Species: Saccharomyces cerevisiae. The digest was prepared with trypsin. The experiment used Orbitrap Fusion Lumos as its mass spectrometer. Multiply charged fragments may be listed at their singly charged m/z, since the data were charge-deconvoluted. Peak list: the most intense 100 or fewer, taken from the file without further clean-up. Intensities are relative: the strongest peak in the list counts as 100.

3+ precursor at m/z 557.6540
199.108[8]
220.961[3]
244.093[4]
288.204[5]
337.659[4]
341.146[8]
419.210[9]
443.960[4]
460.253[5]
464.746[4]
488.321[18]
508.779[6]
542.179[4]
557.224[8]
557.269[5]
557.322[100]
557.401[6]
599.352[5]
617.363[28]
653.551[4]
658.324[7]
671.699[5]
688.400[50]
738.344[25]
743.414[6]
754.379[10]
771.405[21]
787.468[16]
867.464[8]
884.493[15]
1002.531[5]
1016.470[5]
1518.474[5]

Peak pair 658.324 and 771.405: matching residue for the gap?
Observed 113.081, residue mass 113.084, matched to leucine or isoleucine (L/I).

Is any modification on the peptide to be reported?
No modification to report.

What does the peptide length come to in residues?
The peptide has 15 residues.

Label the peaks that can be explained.
244.093 EN internal
288.204 y2
341.146 PEN internal
488.321 y4
599.352 y5-H2O
617.363 y5
658.324 b6
688.400 y6
743.414 a7
754.379 b7-NH3
771.405 b7
787.468 y7
867.464 b8-NH3
884.493 b8

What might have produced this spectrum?
FPENIGLLVAETVLR (prob. 99%)

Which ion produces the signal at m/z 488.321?
The annotation at m/z 488.321 is y4, which stands for the last 4 residues (TVLR), charge 1+.

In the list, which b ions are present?
b6, b7 and b8.

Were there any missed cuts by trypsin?
No, none.